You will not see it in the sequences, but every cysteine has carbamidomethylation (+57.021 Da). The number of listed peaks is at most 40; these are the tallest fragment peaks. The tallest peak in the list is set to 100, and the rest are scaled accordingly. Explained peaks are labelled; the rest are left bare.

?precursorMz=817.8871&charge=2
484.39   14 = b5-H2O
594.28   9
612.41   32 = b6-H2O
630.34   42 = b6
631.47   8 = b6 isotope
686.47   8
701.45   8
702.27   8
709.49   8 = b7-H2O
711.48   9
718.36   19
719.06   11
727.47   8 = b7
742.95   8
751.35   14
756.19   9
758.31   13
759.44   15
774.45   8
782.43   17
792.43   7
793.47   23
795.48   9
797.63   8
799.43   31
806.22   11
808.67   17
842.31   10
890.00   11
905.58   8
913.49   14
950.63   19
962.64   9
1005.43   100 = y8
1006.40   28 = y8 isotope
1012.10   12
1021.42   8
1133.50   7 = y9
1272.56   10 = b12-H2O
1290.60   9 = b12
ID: TISSLQPEDFATYY
Probability: 90%
Other contenders: n/a
Mods: none; Calculated mass: 1633.7512 Da; Error: +5.2 ppm; Backbone bonds with an ion: 4 of 13; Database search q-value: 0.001; Neutral mass: 1633.760 Da; Residues whose order the peaks leave open: T1-L5, E8-T12

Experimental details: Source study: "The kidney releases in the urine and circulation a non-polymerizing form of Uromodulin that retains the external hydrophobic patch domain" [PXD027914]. The sample under study is from Homo sapiens. Experimental condition: method: Orbitrap Fusion Lumos, chymotrypsin digest, CID. Enzyme: chymotrypsin. Ions fragmented via CID. Fragment m/z values are accurate only to about 0.5.